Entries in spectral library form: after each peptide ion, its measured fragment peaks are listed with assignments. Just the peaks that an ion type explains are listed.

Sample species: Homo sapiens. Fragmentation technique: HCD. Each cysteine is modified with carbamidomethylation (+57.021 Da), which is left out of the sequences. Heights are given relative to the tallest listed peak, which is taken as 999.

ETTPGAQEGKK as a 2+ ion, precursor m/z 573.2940
peak 129.102 I=89 = y1-H2O / peak 130.086 I=57 = y1-NH3 / peak 147.113 I=126 = y1 / peak 155.082 I=17 = int PG
peak 186.123 I=14 = int GK / peak 203.103 I=58 = a2 / peak 213.087 I=159 = b2-H2O / peak 226.119 I=15 = int PGA
peak 231.097 I=74 = b2 / peak 258.108 I=10 = int QE / peak 314.135 I=337 = b3-H2O / peak 332.145 I=46 = b3
peak 332.229 I=78 = y3 / peak 354.180 I=22 = int PGAQ / peak 399.216 I=15 = y8-NH3²⁺ / peak 407.725 I=335 = y8²⁺
peak 449.243 I=71 = y9-H2O²⁺ / peak 458.249 I=99 = y9²⁺ / peak 461.271 I=46 = y4 / peak 468.209 I=24 = b5-H2O
peak 483.220 I=65 = int PGAQE / peak 508.772 I=21 = y10²⁺ / peak 564.289 I=342 = parent-H2O²⁺ / peak 589.331 I=72 = y5
peak 660.370 I=50 = y6 / peak 717.392 I=157 = y7 / peak 814.442 I=999 = y8 / peak 915.492 I=115 = y9
peak 999.484 I=25 = b10
Match probability: 99%

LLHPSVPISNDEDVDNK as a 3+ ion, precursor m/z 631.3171
peak 110.071 I=265 = imm. H / peak 129.102 I=171 = y1-H2O / peak 130.086 I=39 = y1-NH3 / peak 147.112 I=55 = y1
peak 183.149 I=238 = int PI-CO / peak 187.107 I=41 = int SV / peak 202.082 I=114 = int SN / peak 211.143 I=89 = int PI
peak 230.076 I=45 = int ND / peak 235.119 I=121 = int HP / peak 244.128 I=79 = y2-NH3 / peak 251.150 I=50 = int LH
peak 261.155 I=353 = y2 / peak 280.165 I=45 = int PIS-H2O / peak 298.175 I=68 = int PIS / peak 317.110 I=68 = int SND
peak 346.223 I=140 = b3-H2O / peak 360.104 I=39 = int DED / peak 363.717 I=189 = b7-H2O²⁺ / peak 364.233 I=512 = b3
peak 372.723 I=181 = b7²⁺ / peak 376.182 I=207 = y3 / peak 421.217 I=43 = int HPSV / peak 461.286 I=51 = b4
peak 475.250 I=180 = y4 / peak 527.247 I=55 = int PISND / peak 530.307 I=73 = b5-H2O / peak 548.319 I=52 = b5
peak 590.277 I=231 = y5 / peak 619.393 I=138 = a6 / peak 629.376 I=536 = b6-H2O / peak 647.386 I=999 = b6
peak 701.307 I=87 = y6-H2O / peak 719.318 I=176 = y6 / peak 744.441 I=39 = b7 / peak 834.345 I=176 = y7
peak 857.519 I=132 = b8 / peak 948.390 I=81 = y8 / peak 1018.396 I=114 = y9-NH3 / peak 1035.422 I=197 = y9
Match probability: 99%

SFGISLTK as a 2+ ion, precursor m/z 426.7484
peak 120.082 I=179 = imm. F / peak 129.103 I=70 = y1-H2O / peak 130.087 I=34 = y1-NH3 / peak 143.119 I=21 = int GI-CO
peak 147.114 I=62 = y1 / peak 171.114 I=28 = int GI / peak 205.099 I=17 = int FG / peak 207.114 I=999 = a2
peak 215.140 I=10 = int LT / peak 230.151 I=32 = y2-H2O / peak 235.109 I=118 = b2 / peak 240.135 I=25 = int GIS-H2O
peak 248.161 I=114 = y2 / peak 258.145 I=46 = int GIS / peak 292.131 I=53 = b3 / peak 361.246 I=38 = y3
peak 383.230 I=30 = y7²⁺ / peak 417.743 I=12 = parent-H2O²⁺ / peak 448.279 I=151 = y4 / peak 561.366 I=50 = y5
peak 600.375 I=25 = y6-H2O / peak 618.385 I=831 = y6 / peak 765.456 I=33 = y7
Match probability: 99%

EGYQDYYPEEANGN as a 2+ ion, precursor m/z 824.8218
peak 133.061 I=42 = y1 / peak 136.076 I=154 = imm. Y / peak 173.056 I=41 = y2-NH3 / peak 190.083 I=62 = y2
peak 227.103 I=50 = int PE / peak 244.093 I=34 = int QD / peak 292.130 I=59 = int YQ / peak 304.128 I=55 = y3
peak 350.132 I=48 = b3 / peak 356.146 I=80 = int PEE / peak 357.154 I=56 = y4-H2O / peak 375.159 I=37 = y4
peak 427.184 I=65 = int PEEA / peak 478.194 I=57 = b4 / peak 541.226 I=50 = int PEEAN / peak 575.211 I=258 = b5-H2O
peak 712.286 I=77 = y7-H2O / peak 713.275 I=346 = y7-NH3 / peak 730.302 I=999 = y7 / peak 738.274 I=122 = b6-H2O
peak 756.292 I=64 = b6 / peak 893.365 I=160 = y8 / peak 919.349 I=211 = b7
Match probability: 99%

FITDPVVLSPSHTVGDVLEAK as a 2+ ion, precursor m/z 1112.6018
peak 110.072 I=210 = imm. H / peak 120.082 I=609 = imm. F / peak 129.103 I=206 = y1-H2O / peak 130.088 I=78 = y1-NH3
peak 147.114 I=190 = y1 / peak 169.135 I=811 = int PV-CO / peak 185.166 I=44 = int VL-CO / peak 197.130 I=999 = int PV
peak 201.125 I=54 = y2-NH3 / peak 213.162 I=65 = int VL / peak 218.151 I=253 = y2 / peak 233.167 I=834 = a2
peak 261.162 I=398 = b2 / peak 272.126 I=43 = int SPS / peak 296.199 I=630 = int PVV / peak 312.157 I=234 = int DPV
peak 314.138 I=38 = int TDP / peak 329.186 I=267 = y3-H2O / peak 330.168 I=53 = y3-NH3 / peak 344.200 I=182 = b3-H2O
peak 347.193 I=59 = y3 / peak 362.210 I=45 = b3 / peak 409.284 I=230 = int PVVL / peak 411.228 I=141 = int DPVV
peak 460.282 I=95 = y4 / peak 477.239 I=89 = b4 / peak 496.318 I=52 = int PVVLS / peak 559.349 I=244 = y5
peak 673.359 I=93 = b6 / peak 731.395 I=217 = y7 / peak 772.426 I=83 = b7 / peak 1068.569 I=74 = y10
peak 1234.672 I=50 = y12-H2O / peak 1252.667 I=343 = y12 / peak 1339.699 I=367 = y13 / peak 1452.795 I=206 = y14
Match probability: 99%

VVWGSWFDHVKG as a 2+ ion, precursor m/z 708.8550
peak 110.072 I=337 = imm. H / peak 120.081 I=470 = imm. F / peak 159.092 I=999 = imm. W / peak 171.149 I=819 = a2
peak 199.144 I=290 = b2 / peak 204.134 I=46 = y2 / peak 244.108 I=61 = int WG / peak 331.139 I=67 = int WGS
peak 440.261 I=207 = y4 / peak 442.247 I=45 = b4 / peak 555.288 I=98 = y5 / peak 600.783 I=80 = y10-H2O²⁺
peak 601.277 I=399 = y10-NH3²⁺ / peak 609.791 I=374 = y10²⁺ / peak 702.355 I=99 = y6 / peak 888.436 I=239 = y7
peak 957.454 I=57 = y8-H2O / peak 975.469 I=265 = y8 / peak 1032.488 I=585 = y9 / peak 1218.572 I=491 = y10
Match probability: 99%